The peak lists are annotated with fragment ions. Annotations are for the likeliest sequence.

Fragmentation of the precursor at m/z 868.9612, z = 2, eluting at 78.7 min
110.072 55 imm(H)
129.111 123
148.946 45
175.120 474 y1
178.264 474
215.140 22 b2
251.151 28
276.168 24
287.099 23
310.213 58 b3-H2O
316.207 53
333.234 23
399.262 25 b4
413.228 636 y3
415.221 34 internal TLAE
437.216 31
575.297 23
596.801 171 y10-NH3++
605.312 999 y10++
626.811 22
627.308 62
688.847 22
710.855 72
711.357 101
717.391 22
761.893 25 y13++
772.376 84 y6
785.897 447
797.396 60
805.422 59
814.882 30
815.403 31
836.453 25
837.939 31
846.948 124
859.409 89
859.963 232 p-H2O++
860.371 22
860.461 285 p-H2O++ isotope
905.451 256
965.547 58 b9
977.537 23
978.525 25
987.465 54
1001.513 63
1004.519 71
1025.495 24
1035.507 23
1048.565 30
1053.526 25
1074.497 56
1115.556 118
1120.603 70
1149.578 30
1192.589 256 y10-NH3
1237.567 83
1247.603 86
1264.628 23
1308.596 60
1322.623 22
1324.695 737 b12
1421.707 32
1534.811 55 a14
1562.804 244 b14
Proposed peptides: {"ITLAEPPSRPFDTHR": "90%"}
Modifications: none
Formula: C77H121N23O23
Monoisotopic mass: 1735.9006 Da
Precursor error: +4.2 ppm
Explained intensity: 58%
Bond coverage: 6 of 14
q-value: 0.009
Protein: VOC domain-containing protein (RHE_PE00140, Q2K0D2)
Organism: Rhizobium etli
Measured neutral mass: 1735.908 Da

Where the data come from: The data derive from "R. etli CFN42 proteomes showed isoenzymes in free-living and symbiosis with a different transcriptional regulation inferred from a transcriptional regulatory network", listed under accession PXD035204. Derived from Rhizobium etli CFN 42. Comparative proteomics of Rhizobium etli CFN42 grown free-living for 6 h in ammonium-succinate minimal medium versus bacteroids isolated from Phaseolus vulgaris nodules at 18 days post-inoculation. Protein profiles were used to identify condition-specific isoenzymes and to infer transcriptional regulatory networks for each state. Digested with trypsin. Precursors were fragmented using HCD; instrument: LTQ.